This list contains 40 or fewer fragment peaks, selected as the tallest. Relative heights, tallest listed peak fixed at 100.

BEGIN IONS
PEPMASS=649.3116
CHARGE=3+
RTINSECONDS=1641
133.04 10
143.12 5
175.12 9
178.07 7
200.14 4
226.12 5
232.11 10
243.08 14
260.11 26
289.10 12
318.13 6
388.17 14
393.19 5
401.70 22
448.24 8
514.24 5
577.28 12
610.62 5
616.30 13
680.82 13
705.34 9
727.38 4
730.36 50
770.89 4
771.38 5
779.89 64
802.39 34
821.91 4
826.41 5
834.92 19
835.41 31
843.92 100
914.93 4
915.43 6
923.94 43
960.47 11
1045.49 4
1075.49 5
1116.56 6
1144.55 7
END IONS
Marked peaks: 133.04 Imm-C(cam); 175.12 y1+; 226.12 internal-PQ; 232.11 a2+; 260.11 b2+; 289.10 internal-C[Carbamidomethyl]Q; 318.13 y2-NH3+; 388.17 b3+; 393.19 y6-NH3++; 401.70 y6++; 448.24 y3+; 577.28 y4+; 616.30 y10++; 680.82 y11++; 705.34 y5+; 730.36 y12++; 770.89 y13-H2O++; 771.38 y13-NH3++; 779.89 y13++; 802.39 y6+; 834.92 y14-H2O++; 835.41 y14-NH3++; 843.92 y14++; 914.93 y15-H2O++; 915.43 y15-NH3++; 923.94 y15++; 960.47 y8+; 1075.49 y9+; 1116.56 a10+; 1144.55 b10+
Leading candidate: VC[Carbamidomethyl]QVVERDGTPQEIC[Carbamidomethyl]R
Probability: 0.99
Formula: C78H132N26O28S2
Theoretical neutral mass: 1944.9146 Da
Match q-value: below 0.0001
From protein: Eukaryotic translation initiation factor 3 subunit C (LOC113503061, A0A7E5WK01)
Position in protein: 463-478
Order taken from the database: G9-T10, I14-C15

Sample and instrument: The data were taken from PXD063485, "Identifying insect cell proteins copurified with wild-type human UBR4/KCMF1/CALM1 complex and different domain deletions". Organism: Trichoplusia ni. Experimental condition: strain: High Five cells; material: purified recombinant human UBR4/KCMF1/CALM1 complex with copurified insect proteins; extract: HisTrap affinity and size-exclusion purification. Proteins were proteolysed with trypsin. The instrument in this experiment was Orbitrap Exploris 480; ions were fragmented by HCD.